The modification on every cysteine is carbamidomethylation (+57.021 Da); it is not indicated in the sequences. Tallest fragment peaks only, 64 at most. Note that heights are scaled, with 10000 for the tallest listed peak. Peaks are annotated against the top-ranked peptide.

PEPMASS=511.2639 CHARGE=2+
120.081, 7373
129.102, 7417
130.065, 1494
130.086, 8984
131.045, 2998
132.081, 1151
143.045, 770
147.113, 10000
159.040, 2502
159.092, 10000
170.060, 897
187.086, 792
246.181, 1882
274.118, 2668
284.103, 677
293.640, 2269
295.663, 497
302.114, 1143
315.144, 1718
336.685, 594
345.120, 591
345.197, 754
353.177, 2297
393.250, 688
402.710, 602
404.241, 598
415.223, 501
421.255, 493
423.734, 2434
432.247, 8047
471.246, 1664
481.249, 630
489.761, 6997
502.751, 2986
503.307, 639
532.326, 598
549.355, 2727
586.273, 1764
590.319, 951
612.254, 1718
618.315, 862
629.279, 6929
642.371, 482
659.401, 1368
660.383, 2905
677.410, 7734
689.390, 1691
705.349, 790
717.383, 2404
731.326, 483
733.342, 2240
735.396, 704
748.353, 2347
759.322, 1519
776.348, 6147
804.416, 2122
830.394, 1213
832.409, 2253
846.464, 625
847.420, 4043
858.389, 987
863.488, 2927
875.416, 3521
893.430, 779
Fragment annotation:
147.113 → y1
159.092 → W immonium
130.086 → y1-17
432.247 → y6^2+
677.410 → y5
129.102 → y1-18
120.081 → F immonium
629.279 → b4
776.348 → b5
847.420 → a6
875.416 → b6
131.045 → a1
502.751 → precursor-17^2+
863.488 → y6
660.383 → y5-17
549.355 → y4
159.040 → b1
423.734 → y6-17^2+
748.353 → a5
246.181 → y2
315.144 → b4^2+
612.254 → b4-17
471.246 → int WQR
759.322 → b5-17
858.389 → b6-17
618.315 → int WQRF
393.250 → y3
846.464 → y6-17
532.326 → y4-17
345.120 → b2
Rank 1: [Carbamyl]-DWQRFVK (90%)
Elemental formula: C47H68N14O12
Theoretical neutral mass: 1020.5141 Da
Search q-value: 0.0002
Protein's organism: Trichoplusia ni
Order not shown by the fragments: none

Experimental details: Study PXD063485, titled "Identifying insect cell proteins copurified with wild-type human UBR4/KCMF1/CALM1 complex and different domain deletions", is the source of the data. Sample source (organism): Trichoplusia ni. The sample: strain: High Five cells; material: purified recombinant human UBR4/KCMF1/CALM1 complex with copurified insect proteins; extract: HisTrap affinity and size-exclusion purification. Proteins were digested with trypsin. The instrument was Orbitrap Exploris 480, and the fragmentation method was HCD.